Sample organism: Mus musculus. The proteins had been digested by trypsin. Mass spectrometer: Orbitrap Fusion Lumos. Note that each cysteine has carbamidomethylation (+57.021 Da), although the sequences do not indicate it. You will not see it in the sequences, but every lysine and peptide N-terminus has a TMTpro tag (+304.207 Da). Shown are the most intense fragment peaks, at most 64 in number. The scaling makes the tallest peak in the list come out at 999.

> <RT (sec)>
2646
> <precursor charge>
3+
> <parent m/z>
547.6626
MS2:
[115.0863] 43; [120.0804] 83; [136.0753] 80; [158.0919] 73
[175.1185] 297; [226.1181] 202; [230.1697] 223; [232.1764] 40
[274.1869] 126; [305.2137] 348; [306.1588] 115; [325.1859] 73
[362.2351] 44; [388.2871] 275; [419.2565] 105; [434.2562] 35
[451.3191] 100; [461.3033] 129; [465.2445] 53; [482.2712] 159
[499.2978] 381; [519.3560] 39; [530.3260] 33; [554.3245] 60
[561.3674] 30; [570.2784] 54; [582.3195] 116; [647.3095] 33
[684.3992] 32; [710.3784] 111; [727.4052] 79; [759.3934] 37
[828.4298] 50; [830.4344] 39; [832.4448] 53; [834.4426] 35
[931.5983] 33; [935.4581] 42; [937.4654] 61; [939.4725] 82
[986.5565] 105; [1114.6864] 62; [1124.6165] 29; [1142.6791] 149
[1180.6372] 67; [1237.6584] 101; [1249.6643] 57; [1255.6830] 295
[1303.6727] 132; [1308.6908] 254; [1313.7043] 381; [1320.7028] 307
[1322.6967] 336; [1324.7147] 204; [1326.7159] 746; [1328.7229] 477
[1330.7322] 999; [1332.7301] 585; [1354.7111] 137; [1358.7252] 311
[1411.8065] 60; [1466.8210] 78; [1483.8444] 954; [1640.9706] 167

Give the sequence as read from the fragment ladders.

Since the precursor at m/z 547.6626 has charge 3+, its neutral mass is 1639.966 Da.

y ladder, starting at 19.018 for water plus a proton, read from the C-terminus:
y1 175.1185: +156.1007 = R
y2 274.1869: +99.0684 = V
y4 499.2978: +225.1109 = a gap, perhaps P + Q
y5 931.5983: +432.3005 = K(+304.21)
Remaining mass between the last y ion and MH+: 709.37 = a gap, left open

From a start of one proton (1.007), the b ions read from the N-terminal end:
b1 362.2351: +361.2278 = G with the terminal +304.21
b2 419.2565: +57.0214 = G
b3 582.3195: +163.0630 = Y
b4 710.3784: +128.0589 = Q
b5 1142.6791: +432.3007 = K(+304.21)

Together the steps give GGYQK[gap 225.1109]VR, with each open stretch written as its mass.

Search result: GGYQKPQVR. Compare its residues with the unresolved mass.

PQ weighs 225.111, for the gap of 225.1109.
The peptide's calculated mass is 1639.966 Da.

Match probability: 0.99
Annotated peaks: {"175.12": "y1", "274.19": "y2", "499.30": "y4", "931.60": "y5", "362.24": "b1", "419.26": "b2", "582.32": "b3", "710.38": "b4", "1142.68": "b5", "684.40": "b7++", "158.09": "y1-NH3", "482.27": "y4-NH3", "554.32": "a3", "1114.69": "a5", "1640.97": "prec", "136.08": "imm(Y)", "305.21": "intact tag"}